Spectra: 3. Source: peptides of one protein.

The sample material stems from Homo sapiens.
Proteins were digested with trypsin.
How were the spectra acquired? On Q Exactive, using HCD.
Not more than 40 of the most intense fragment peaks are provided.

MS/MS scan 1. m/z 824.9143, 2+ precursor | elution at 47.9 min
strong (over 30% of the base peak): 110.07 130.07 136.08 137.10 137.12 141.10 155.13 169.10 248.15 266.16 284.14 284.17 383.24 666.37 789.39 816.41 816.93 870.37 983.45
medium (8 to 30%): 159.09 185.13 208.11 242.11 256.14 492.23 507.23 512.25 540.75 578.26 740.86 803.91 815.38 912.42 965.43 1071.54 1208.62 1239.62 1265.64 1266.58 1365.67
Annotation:
m/z 110.07: imm. H
m/z 136.08: imm. Y
m/z 137.12: y1-H2O
m/z 141.10: a2
m/z 155.13: y1
m/z 159.09: imm. W
m/z 169.10: b2
m/z 208.11: b3-H2O
m/z 242.11: int. PGS
m/z 256.14: int. PW-CO
m/z 266.16: y2-H2O
m/z 284.14: int. PW
m/z 284.17: y2
m/z 383.24: y3
m/z 492.23: b10++
m/z 507.23: int. PGSAGH
m/z 512.25: int. PWVE
m/z 540.75: b11++
m/z 578.26: b7
m/z 666.37: y5
m/z 740.86: y13++
m/z 789.39: y14++
m/z 816.41: prec-NH3++
m/z 870.37: b9
m/z 965.43: b10-H2O
m/z 983.45: b10
m/z 1071.54: y8
m/z 1208.62: y9
m/z 1265.64: y10
m/z 1266.58: b12
m/z 1365.67: b13
Hits:
1. APGSAGHYELPWVEK[Label:13C(6)15N(2)] (99%)

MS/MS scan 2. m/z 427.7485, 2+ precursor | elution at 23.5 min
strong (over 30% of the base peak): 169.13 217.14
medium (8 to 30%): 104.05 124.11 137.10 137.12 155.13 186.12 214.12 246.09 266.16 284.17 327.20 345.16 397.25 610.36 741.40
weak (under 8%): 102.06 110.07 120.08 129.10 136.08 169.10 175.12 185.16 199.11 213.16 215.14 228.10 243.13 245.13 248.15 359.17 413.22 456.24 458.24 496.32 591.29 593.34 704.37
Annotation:
m/z 102.06: imm. E
m/z 104.05: imm. M
m/z 137.12: y1-H2O
m/z 155.13: y1
m/z 217.14: a2
m/z 245.13: b2
m/z 266.16: y2-H2O
m/z 284.17: y2
m/z 327.20: int. NVI
m/z 345.16: int. MNV
m/z 359.17: b3
m/z 397.25: y3
m/z 456.24: int. NVIE
m/z 458.24: b4
m/z 496.32: y4
m/z 593.34: y5-NH3
m/z 610.36: y5
m/z 741.40: y6
Hits:
1. LMNVIEK[Label:13C(6)15N(2)] (99%)

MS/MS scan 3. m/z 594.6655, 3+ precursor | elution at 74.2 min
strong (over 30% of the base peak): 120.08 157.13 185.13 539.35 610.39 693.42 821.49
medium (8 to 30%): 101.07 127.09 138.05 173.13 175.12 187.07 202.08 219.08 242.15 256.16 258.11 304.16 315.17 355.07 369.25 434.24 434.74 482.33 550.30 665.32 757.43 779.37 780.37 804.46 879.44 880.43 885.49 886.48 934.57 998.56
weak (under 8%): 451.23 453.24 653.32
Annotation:
m/z 101.07: imm. Q
m/z 157.13: a2
m/z 185.13: b2
m/z 187.07: int. EG
m/z 202.08: int. NS
m/z 219.08: int. M[Oxidation]A
m/z 242.15: int. LQ
m/z 256.16: y2
m/z 258.11: int. AEG
m/z 315.17: int. NSL
m/z 369.25: y3
m/z 482.33: y4
m/z 539.35: y5
m/z 610.39: y6
m/z 693.42: y7-CH4SO
m/z 757.43: y7
m/z 821.49: y8-CH4SO
m/z 885.49: y8
m/z 934.57: y9-CH4SO
Hits:
1. IAEGVNSLLQM[Oxidation]AGLLAR[Label:13C(6)15N(4)] (99%)

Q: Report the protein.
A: Replication factor C subunit 2 (RFC2, P35250).

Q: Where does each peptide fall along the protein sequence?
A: APGSAGHYELPWVEK (27-41), LMNVIEK (202-208), IAEGVNSLLQMAGLLAR (327-343).

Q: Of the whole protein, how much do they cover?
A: The peptides include 39 of the 354 residues of the protein (11%).